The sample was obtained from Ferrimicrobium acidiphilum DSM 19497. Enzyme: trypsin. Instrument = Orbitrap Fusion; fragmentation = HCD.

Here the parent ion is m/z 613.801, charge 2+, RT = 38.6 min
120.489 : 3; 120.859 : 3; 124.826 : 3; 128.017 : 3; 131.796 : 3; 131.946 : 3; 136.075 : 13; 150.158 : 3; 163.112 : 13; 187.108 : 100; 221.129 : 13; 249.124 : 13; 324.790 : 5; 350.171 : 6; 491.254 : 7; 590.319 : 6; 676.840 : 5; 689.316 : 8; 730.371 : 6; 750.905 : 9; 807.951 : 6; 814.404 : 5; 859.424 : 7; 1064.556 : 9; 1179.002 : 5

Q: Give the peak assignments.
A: 136.08: imm(Y); 187.11: y2; 221.13: a2; 249.12: b2; 350.17: y3; 491.25: b4; 590.32: b5; 730.37: b7-H2O; 859.42: b8-H2O

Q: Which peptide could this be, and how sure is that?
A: TFLEVASEYPA, probability 0.99

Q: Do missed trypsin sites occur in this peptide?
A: Zero missed sites.

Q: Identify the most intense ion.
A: The peak at m/z 187.108 is assigned to y2, which represents the last 2 residues (PA), charge 1+.